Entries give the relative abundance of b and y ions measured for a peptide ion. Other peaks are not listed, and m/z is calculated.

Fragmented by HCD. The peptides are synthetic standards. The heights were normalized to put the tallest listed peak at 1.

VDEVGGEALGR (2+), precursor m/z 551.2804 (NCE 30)
	{175.119, 0.01} = y1
	{215.103, 0.37} = b2
	{232.140, 0.07} = y2
	{273.156, 0.01} = y5 2+
	{301.666, 0.01} = y6 2+
	{330.177, 0.01} = y7 2+
	{344.145, 0.52} = b3
	{345.224, 0.05} = y3
	{379.711, 0.02} = y8 2+
	{416.262, 0.10} = y4
	{443.214, 0.05} = b4
	{500.235, 0.01} = b5
	{501.746, 0.01} = y10 2+
	{545.304, 0.04} = y5
	{557.257, 0.01} = b6
	{602.326, 0.15} = y6
	{659.347, 1.00} = y7
	{686.299, 0.01} = b7
	{757.336, 0.01} = b8
	{758.416, 0.26} = y8
	{887.458, 0.13} = y9
	{1002.485, 0.11} = y10

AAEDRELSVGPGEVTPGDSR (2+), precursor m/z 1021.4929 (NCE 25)
	{175.119, 0.02} = y1
	{262.151, 1.00} = y2
	{531.252, 0.07} = y5
	{632.300, 0.03} = y6
	{672.295, 0.03} = b6
	{731.368, 0.05} = y7
	{828.421, 0.45} = y16 2+
	{872.411, 0.02} = b8
	{885.935, 0.25} = y17 2+
	{971.479, 0.03} = b9
	{1014.485, 0.04} = y10
	{1071.506, 0.05} = y11
	{1311.618, 0.03} = b13
	{1511.734, 0.04} = b15
	{1780.835, 0.62} = b18

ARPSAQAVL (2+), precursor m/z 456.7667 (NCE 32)
	{132.102, 0.22} = y1
	{228.146, 0.13} = b2
	{231.170, 0.12} = y2
	{306.167, 0.32} = b6 2+
	{341.685, 0.58} = b7 2+
	{391.219, 0.10} = b8 2+
	{483.267, 0.13} = b5
	{611.326, 0.44} = b6
	{682.363, 1.00} = b7
	{685.388, 0.04} = y7
	{781.432, 0.22} = b8

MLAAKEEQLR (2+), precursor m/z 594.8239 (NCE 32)
	{175.119, 0.20} = y1
	{245.132, 0.49} = b2
	{288.203, 0.03} = y2
	{316.169, 0.45} = b3
	{387.206, 0.06} = b4
	{401.725, 0.27} = y6 2+
	{416.262, 0.11} = y3
	{437.243, 0.27} = y7 2+
	{472.762, 0.60} = y8 2+
	{529.304, 0.32} = y9 2+
	{545.304, 0.23} = y4
	{644.344, 0.03} = b6
	{674.347, 0.67} = y5
	{802.442, 0.56} = y6
	{873.479, 0.48} = y7
	{944.516, 1.00} = y8
	{1057.600, 0.13} = y9

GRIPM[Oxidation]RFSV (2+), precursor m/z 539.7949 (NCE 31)
	{118.086, 0.01} = y1
	{205.118, 0.03} = y2
	{214.130, 0.05} = b2
	{327.214, 0.02} = b3
	{352.187, 0.01} = y3
	{364.205, 0.02} = b6 2+
	{376.692, 0.02} = y6 2+
	{433.234, 0.01} = y7 2+
	{437.739, 0.01} = b7 2+
	{481.255, 0.02} = b8 2+
	{508.288, 1.00} = y4
	{571.302, 0.01} = b5
	{655.323, 0.01} = y5
	{752.376, 0.05} = y6
	{865.460, 0.02} = y7

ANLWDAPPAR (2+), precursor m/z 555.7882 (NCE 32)
	{175.119, 0.08} = y1
	{186.087, 0.84} = b2
	{246.156, 0.01} = y2
	{299.171, 0.27} = b3
	{343.209, 0.06} = y3
	{406.706, 0.02} = y7 2+
	{440.262, 0.58} = y4
	{485.251, 0.07} = b4
	{511.299, 0.92} = y5
	{600.278, 0.01} = b5
	{626.326, 1.00} = y6
	{671.315, 0.01} = b6
	{812.405, 0.80} = y7
	{925.489, 0.14} = y8

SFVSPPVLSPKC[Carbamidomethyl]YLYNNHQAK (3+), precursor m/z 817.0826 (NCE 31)
	{147.113, 0.06} = y1
	{235.108, 0.96} = b2
	{334.176, 0.30} = b3
	{346.208, 0.04} = y3
	{421.208, 0.18} = b4
	{483.267, 0.06} = y4
	{711.353, 0.15} = y6
	{768.375, 0.06} = y12 2+
	{811.891, 0.07} = y13 2+
	{868.433, 0.05} = y14 2+
	{874.417, 0.07} = y7
	{966.493, 0.52} = y16 2+
	{1015.020, 1.00} = y17 2+
	{1058.536, 0.60} = y18 2+
	{1108.070, 0.20} = y19 2+
	{1535.742, 0.05} = y12

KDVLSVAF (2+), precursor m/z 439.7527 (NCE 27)
	{166.086, 1.00} = y1
	{237.123, 0.35} = y2
	{244.129, 0.05} = b2
	{272.160, 0.01} = b5 2+
	{321.695, 0.01} = b6 2+
	{336.192, 0.01} = y3
	{343.198, 0.05} = b3
	{357.213, 0.02} = b7 2+
	{423.224, 0.01} = y4
	{456.282, 0.06} = b4
	{536.308, 0.01} = y5
	{543.314, 0.16} = b5
	{642.382, 0.44} = b6
	{713.419, 0.29} = b7

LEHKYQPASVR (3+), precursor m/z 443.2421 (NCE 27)
	{175.119, 0.08} = y1
	{216.632, 0.01} = y4 2+
	{243.134, 0.15} = b2
	{265.158, 0.32} = y5 2+
	{274.187, 0.02} = y2
	{336.179, 0.01} = b5 2+
	{361.219, 0.27} = y3
	{380.193, 0.08} = b3
	{400.208, 0.09} = b6 2+
	{432.257, 0.22} = y4
	{448.735, 0.04} = b7 2+
	{474.767, 0.16} = y8 2+
	{484.253, 0.05} = b8 2+
	{508.288, 0.03} = b4
	{527.769, 0.01} = b9 2+
	{529.309, 1.00} = y5
	{543.296, 0.86} = y9 2+
	{577.304, 0.01} = b10 2+
	{607.817, 0.20} = y10 2+
	{657.368, 0.06} = y6
	{671.351, 0.04} = b5
	{799.410, 0.06} = b6
	{820.431, 0.21} = y7
	{948.526, 0.05} = y8

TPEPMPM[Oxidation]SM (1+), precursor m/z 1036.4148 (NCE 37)
	{150.058, 0.04} = y1
	{199.108, 0.44} = b2
	{237.090, 0.16} = y2
	{328.150, 0.29} = b3
	{384.126, 0.21} = y3
	{425.203, 0.21} = b4
	{481.179, 1.00} = y4
	{556.244, 0.09} = b5
	{612.219, 0.05} = y5
	{709.272, 0.04} = y6

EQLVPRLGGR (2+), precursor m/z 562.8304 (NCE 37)
	{175.119, 0.38} = y1
	{232.140, 0.02} = y2
	{258.108, 1.00} = b2
	{289.162, 0.07} = y3
	{328.204, 0.31} = y6 2+
	{371.193, 0.45} = b3
	{377.738, 0.14} = y7 2+
	{402.246, 0.09} = y4
	{434.280, 0.14} = y8 2+
	{470.261, 0.03} = b4
	{498.309, 0.72} = y9 2+
	{655.400, 0.32} = y6
	{723.415, 0.04} = b6
	{754.468, 0.07} = y7
	{836.499, 0.01} = b7
	{867.552, 0.07} = y8
	{893.520, 0.02} = b8
	{950.542, 0.13} = b9
	{995.611, 0.01} = y9

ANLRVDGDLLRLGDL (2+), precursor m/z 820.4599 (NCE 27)
	{132.102, 0.01} = y1
	{186.087, 0.04} = b2
	{247.129, 0.01} = y2
	{299.171, 0.01} = b3
	{304.150, 0.01} = y3
	{417.234, 0.02} = y4
	{421.212, 0.02} = b8 2+
	{455.272, 0.03} = b4
	{554.341, 0.02} = b5
	{573.336, 0.03} = y5
	{612.346, 0.09} = b11 2+
	{668.888, 0.01} = b12 2+
	{669.368, 0.31} = b6
	{697.399, 0.02} = b13 2+
	{726.389, 0.01} = b7
	{727.920, 0.03} = y13 2+
	{754.913, 1.00} = b14 2+
	{799.504, 0.32} = y7
	{841.416, 0.33} = b8
	{954.500, 0.03} = b9
	{971.552, 0.25} = y9
	{1067.584, 0.03} = b10
	{1086.579, 0.04} = y10
	{1185.647, 0.05} = y11

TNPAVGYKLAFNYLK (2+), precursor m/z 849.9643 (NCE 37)
	{147.113, 0.38} = y1
	{216.098, 1.00} = b2
	{260.197, 0.31} = y2
	{313.151, 0.29} = b3
	{384.188, 0.38} = b4
	{423.260, 0.14} = y3
	{537.303, 0.24} = y4
	{658.374, 0.06} = y11 2+
	{684.372, 0.31} = y5
	{742.419, 0.28} = y13 2+
	{755.409, 0.39} = y6
	{868.493, 0.35} = y7
	{996.588, 0.22} = y8
	{1159.651, 0.09} = y9
	{1216.672, 0.52} = y10
	{1315.741, 0.16} = y11
	{1386.778, 0.07} = y12
	{1483.831, 0.07} = y13

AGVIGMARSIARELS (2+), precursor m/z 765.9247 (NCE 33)
	{106.050, 0.10} = y1
	{219.134, 0.10} = y2
	{228.134, 0.55} = b3
	{341.218, 0.18} = b4
	{398.240, 0.12} = b5
	{504.278, 0.12} = y4
	{529.280, 0.12} = b6
	{575.315, 0.10} = y5
	{592.340, 0.50} = b12 2+
	{652.361, 0.22} = y12 2+
	{656.861, 1.00} = b13 2+
	{713.403, 0.68} = b14 2+
	{756.419, 0.15} = b8
	{775.431, 0.20} = y7
	{956.535, 0.14} = b10
	{1027.572, 0.14} = b11